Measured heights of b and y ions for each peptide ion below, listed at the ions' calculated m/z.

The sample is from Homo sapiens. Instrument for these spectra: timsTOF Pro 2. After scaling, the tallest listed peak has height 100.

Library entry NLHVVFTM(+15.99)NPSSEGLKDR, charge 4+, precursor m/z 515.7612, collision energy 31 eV
365.193 17 b3
418.241 35 y3
446.230 100 y8++
494.757 82 y9++
531.325 15 y4
551.778 26 y10++
563.330 25 b5
710.398 24 b6
749.354 53 y13++
891.453 44 y8
988.506 16 y9

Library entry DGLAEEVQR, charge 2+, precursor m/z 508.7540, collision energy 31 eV
286.140 23 b3
303.178 9 y2
402.246 11 y3
486.219 9 b5
531.289 46 y4
615.262 2 b6
660.331 61 y5
714.330 10 b7
731.368 100 y6
844.452 6 y7
901.474 8 y8

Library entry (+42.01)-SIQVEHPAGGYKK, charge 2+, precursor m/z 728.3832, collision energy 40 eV
371.193 13 b3
470.261 39 b4
552.314 41 y5
599.304 33 b5
720.404 100 y7
736.362 41 b6
857.463 46 y8
986.505 86 y9
1018.495 21 b10
1085.574 20 y10
1181.559 35 b11
1213.632 14 y11
1309.654 14 b12

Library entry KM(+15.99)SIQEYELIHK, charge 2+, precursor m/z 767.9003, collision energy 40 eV
363.170 84 b3
397.256 93 y3
510.340 59 y4
604.312 44 b5
639.382 92 y5
733.355 100 b6
802.446 81 y6
896.418 15 b7
931.488 52 y7
1025.461 45 b8
1059.547 81 y8
1138.545 61 b9
1172.631 76 y9
1251.629 33 b10
1259.663 65 y10
1406.698 45 y11

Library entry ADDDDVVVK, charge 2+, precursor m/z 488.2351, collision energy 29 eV
345.250 46 y3
444.318 67 y4
532.152 35 b5
559.345 55 y5
631.221 21 b6
674.372 37 y6
730.289 46 b7
789.399 100 y7
904.426 66 y8

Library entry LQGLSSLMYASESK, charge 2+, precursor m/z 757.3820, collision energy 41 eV
242.150 63 b2
299.171 48 b3
412.255 72 b4
450.219 70 y4
521.257 58 y5
586.320 94 b6
684.320 37 y6
699.404 10 b7
815.360 100 y7
928.444 28 y8
1015.477 55 y9
1102.509 71 y10
1215.593 50 y11
1272.614 89 y12
1400.673 61 y13

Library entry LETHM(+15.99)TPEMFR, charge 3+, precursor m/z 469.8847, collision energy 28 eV
322.187 52 y2
340.165 95 y5++
453.228 68 y3
464.207 39 y7++
481.241 54 b4
532.736 96 y8++
582.270 52 y4
583.260 24 y9++
647.781 44 y10++
679.323 100 y5
729.324 18 b6
780.371 72 y6
927.406 62 y7

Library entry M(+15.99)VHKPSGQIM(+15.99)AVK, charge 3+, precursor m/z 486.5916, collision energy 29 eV
384.170 100 b3
464.254 90 y4
473.755 78 y9++
497.761 71 b9++
512.265 53 b4
537.802 32 y10++
571.278 77 b10++
577.338 97 y5
606.797 75 b11++
762.418 50 y7
849.450 59 y8
881.430 9 b8
946.503 70 y9

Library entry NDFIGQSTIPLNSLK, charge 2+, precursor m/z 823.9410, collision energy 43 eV
230.077 27 b2
347.229 58 y3
377.146 80 b3
461.272 40 y4
490.230 37 b4
547.251 22 b5
574.356 14 y5
671.409 100 y6
675.310 21 b6
762.342 13 b7
784.493 13 y7
863.389 25 b8
885.540 30 y8
972.572 25 y9
976.473 16 b9
1100.631 24 y10
1157.652 45 y11
1270.737 12 y12
1417.805 23 y13

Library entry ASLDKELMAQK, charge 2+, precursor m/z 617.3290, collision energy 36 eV
275.171 37 y2
346.208 45 y3
387.187 36 b4
590.333 100 y5
719.376 29 y6
757.409 61 b7
847.471 36 y7
888.450 25 b8
959.487 14 b9
962.498 40 y8
1087.545 47 b10
1162.614 39 y10

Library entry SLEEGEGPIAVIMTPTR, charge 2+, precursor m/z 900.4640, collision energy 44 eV
201.123 80 b2
373.219 32 y3
459.209 48 b4
474.267 61 y4
516.230 24 b5
605.308 85 y5
645.273 63 b6
702.294 45 b7
718.392 100 y6
817.460 62 y7
888.497 51 y8
912.431 17 b9
983.468 21 b10
1001.581 28 y9
1082.536 15 b11
1098.634 35 y10
1155.655 92 y11
1284.698 12 y12
1341.719 24 y13
1470.762 6 y14

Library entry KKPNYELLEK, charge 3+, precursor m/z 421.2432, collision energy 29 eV
276.155 85 y2
389.239 100 y3
397.718 89 y6++
437.245 58 b7++
468.293 76 b4
502.324 72 y4
503.266 76 y8++
567.314 94 y9++
631.356 57 b5
631.366 56 y5
760.399 67 b6
794.429 46 y6
873.483 61 b7
986.567 9 b8